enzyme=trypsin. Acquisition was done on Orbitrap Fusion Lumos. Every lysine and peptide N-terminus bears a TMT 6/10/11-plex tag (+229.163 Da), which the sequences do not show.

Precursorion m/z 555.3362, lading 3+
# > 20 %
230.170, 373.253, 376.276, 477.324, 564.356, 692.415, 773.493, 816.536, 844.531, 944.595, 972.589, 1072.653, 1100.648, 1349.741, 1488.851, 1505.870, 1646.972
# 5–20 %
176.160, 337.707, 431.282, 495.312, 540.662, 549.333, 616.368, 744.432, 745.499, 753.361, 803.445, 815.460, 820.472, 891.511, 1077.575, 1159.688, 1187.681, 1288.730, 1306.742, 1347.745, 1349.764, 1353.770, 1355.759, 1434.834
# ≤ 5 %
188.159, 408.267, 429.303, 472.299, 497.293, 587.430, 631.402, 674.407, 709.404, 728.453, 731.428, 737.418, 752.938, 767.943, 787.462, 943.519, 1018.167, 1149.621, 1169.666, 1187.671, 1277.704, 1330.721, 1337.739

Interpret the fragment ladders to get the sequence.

The precursor at m/z 555.3362, charge 3+, has a neutral mass of 1662.987 Da.

For the y series, read from the C-terminus and start from water plus a proton (19.018):
y1 376.276: +357.258 = K(+229.16)
y2 477.324: +101.048 = T
y3 564.356: +87.032 = S
y4 692.415: +128.059 = Q
y5 820.472: +128.057 = Q
y6 891.511: +71.039 = A
y ion 1077.575: +186.064 = maybe W, or A + D, or E + G; order not shown
The whole peptide (MH+) lies 586.42 above the last y ion, matching K(+229.16) with the terminal +229.16

In the b series, reading runs from the N-terminus and begins at a proton (1.007):
b1 587.430: +586.423 = K(+229.16) with the terminal +229.16
b ion 773.493: +186.063 = maybe W, or A + D, or E + G; order not shown
b ion 844.531: +71.038 = A
b ion 972.589: +128.058 = Q
b ion 1100.648: +128.059 = Q
b ion 1187.681: +87.033 = S
b ion 1288.730: +101.049 = T
Taking water and the last b ion from MH+ leaves 357.25 = K(+229.16)

From these steps alone: K[186.063 Da]AQQSTK.

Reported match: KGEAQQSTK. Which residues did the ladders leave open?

The gap of 186.063 is GE, calculated 186.064.
Its calculated mass is 1662.987 Da, and the precursor gives 1662.987.

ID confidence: 99%
Matched peaks:
cleaved tag: 230.170
y4-H2O++: 337.707
y1+: 376.276
y2+: 477.324
parent-H2O+++: 549.333
y3+: 564.356
b1+: 587.430
y4-H2O+: 674.407
y4+: 692.415
a3+: 745.499
b3+: 773.493
y5-NH3+: 803.445
a4+: 816.536
y5+: 820.472
b4+: 844.531
y6+: 891.511
a5+: 944.595
b5+: 972.589
a6+: 1072.653
y8+: 1077.575
b6+: 1100.648
a7+: 1159.688
b7-H2O+: 1169.666
b7+: 1187.681
b8+: 1288.730